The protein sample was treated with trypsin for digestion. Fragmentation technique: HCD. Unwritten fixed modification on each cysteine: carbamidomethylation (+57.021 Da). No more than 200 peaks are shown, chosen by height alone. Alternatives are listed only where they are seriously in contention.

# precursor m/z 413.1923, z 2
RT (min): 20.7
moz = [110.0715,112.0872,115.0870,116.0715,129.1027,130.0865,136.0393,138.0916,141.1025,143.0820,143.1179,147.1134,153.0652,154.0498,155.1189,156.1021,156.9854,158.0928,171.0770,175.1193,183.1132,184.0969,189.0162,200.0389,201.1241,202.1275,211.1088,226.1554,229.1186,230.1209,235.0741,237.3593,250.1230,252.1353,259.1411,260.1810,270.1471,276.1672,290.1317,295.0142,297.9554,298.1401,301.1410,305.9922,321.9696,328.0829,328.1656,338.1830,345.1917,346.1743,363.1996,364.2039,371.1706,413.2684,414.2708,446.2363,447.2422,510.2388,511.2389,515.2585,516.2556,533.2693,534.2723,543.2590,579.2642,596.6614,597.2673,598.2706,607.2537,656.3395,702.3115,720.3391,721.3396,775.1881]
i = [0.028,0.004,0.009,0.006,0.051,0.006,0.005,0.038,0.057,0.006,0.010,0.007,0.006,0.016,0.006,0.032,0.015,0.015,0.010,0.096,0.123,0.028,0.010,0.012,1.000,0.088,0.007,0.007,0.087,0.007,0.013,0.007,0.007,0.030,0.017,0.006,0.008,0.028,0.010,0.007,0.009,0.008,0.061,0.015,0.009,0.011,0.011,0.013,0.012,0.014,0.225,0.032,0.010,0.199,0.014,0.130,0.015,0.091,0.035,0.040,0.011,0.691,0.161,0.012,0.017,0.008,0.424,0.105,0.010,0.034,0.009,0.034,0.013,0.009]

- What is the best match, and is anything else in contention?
  DLSM(+15.99)STR
Match probability: 0.99

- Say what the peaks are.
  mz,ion
112.0872,immonium R-NH3
158.0928,y1-NH3
175.1193,y1
201.1241,a2
202.1275,a2 isotope
211.1088,b2-H2O
229.1186,b2
230.1209,b2 isotope
235.0741,internal SM(+15.99)
259.1411,y2-NH3
276.1672,y2
290.1317,y5-H2O++
298.1401,b3-H2O
345.1917,y3-H2O
346.1743,y3-NH3
363.1996,y3
364.2039,y3 isotope
446.2363,y4-CH4SO
447.2422,y4-CH4SO isotope
510.2388,y4
511.2389,y4 isotope
533.2693,y5-CH4SO
534.2723,y5-CH4SO isotope
597.2673,y5
598.2706,y5 isotope